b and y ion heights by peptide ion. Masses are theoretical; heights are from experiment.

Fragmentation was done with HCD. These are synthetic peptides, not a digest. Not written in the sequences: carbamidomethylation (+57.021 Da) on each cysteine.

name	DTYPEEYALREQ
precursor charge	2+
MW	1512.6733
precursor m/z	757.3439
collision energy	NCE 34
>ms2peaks
147.076/12[y1] 217.082/32[b2] 276.119/4[y2] 380.145/3[b3] 432.220/35[y3]
477.198/1[b4] 545.304/32[y4] 567.775/59[y9^2+] 616.341/49[y5] 649.307/7[y10^2+]
779.405/62[y6] 908.447/65[y7] 1037.490/45[y8] 1134.543/100[y9]

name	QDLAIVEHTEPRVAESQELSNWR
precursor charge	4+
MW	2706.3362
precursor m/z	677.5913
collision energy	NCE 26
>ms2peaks
244.093/15[b2] 338.182/8[y5^2+] 357.177/15[b3] 475.241/15[y3] 562.273/100[y4]
646.985/23[y16^3+] 675.357/54[y5] 690.000/15[y17^3+] 723.022/92[y18^3+] 760.717/62[y19^3+]
784.396/69[y20^3+] 786.400/38[y13^2+] 804.400/38[y6] 822.091/54[y21^3+] 850.921/15[y14^2+]
860.433/31[y22^3+] 888.450/15[b16^2+] 901.445/31[y15^2+] 969.974/23[y16^2+] 1034.496/15[y17^2+]

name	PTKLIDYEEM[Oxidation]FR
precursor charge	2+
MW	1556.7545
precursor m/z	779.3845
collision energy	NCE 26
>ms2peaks
175.119/7[y1] 199.108/26[b2] 322.187/5[y2] 327.203/76[b3] 440.287/100[b4]
469.223/7[y3] 553.371/48[b5] 598.265/13[y4] 668.398/35[b6] 680.334/88[y10^2+]
727.308/20[y5] 730.858/36[y11^2+] 831.461/8[b7] 890.371/46[y6] 960.504/4[b8]
1005.398/78[y7] 1089.546/2[b9] 1118.482/75[y8] 1231.566/48[y9] 1359.661/8[y10]
1383.650/1[b11] 1460.709/3[y11]

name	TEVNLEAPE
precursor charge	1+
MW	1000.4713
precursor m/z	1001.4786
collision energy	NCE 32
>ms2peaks
148.060/7[y1] 231.098/86[b2] 245.113/100[y2] 316.150/29[y3] 330.166/38[b3]
444.209/63[b4] 557.293/53[b5] 686.336/17[b6] 757.373/26[b7]

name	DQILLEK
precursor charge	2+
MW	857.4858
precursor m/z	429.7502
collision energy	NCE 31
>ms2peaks
147.113/39[y1] 244.093/100[b2] 251.665/2[y4^2+] 276.155/54[y2] 357.177/15[b3]
389.239/68[y3] 470.261/4[b4] 502.324/90[y4] 615.408/100[y5]

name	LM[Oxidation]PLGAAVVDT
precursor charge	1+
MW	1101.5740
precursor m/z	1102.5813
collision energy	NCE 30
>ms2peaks
261.127/100[b2] 334.161/7[y3] 358.180/38[b3] 471.264/36[b4] 528.285/29[b5]
599.322/50[b6] 632.325/7[y7] 670.359/98[b7] 769.428/74[b8] 842.462/90[y9]
868.496/17[b9]

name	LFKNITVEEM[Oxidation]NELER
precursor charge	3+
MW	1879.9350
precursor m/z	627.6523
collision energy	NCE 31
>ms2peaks
175.119/53[y1] 261.160/18[b2] 304.162/40[y2] 359.218/14[b6^2+] 389.255/6[b3]
404.187/19[y6^2+] 408.753/5[b7^2+] 417.246/79[y3] 468.708/3[y7^2+] 473.274/6[b8^2+]
503.298/23[b4] 537.795/3[b9^2+] 546.288/39[y4] 582.764/5[y9^2+] 616.382/30[b5]
660.331/100[y5] 717.429/37[b6] 807.367/46[y6] 810.898/17[y13^2+] 816.498/26[b7]
884.433/7[y14^2+] 936.409/52[y7] 945.540/8[b8] 1065.452/52[y8] 1074.583/5[b9]
1164.520/10[y9] 1265.568/3[y10] 1378.652/2[y11]

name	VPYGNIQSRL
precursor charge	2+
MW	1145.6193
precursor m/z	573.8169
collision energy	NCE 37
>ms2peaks
132.102/6[y1] 197.128/15[b2] 288.203/2[y2] 360.192/1[b3] 375.235/8[y3]
417.213/1[b4] 475.756/2[y8^2+] 503.294/21[y4] 524.283/27[y9^2+] 616.378/13[y5]
730.421/13[y6] 787.442/100[y7] 950.505/98[y8] 1047.558/26[y9]

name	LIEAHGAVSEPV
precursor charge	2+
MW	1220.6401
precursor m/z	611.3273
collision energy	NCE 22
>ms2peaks
215.139/100[y2] 227.175/3[b2] 344.182/2[y3] 431.214/3[y4] 504.261/3[b10^2+]
552.788/9[b11^2+] 692.373/3[b7] 791.441/11[b8] 878.473/4[b9] 995.479/4[y10]
1007.516/55[b10]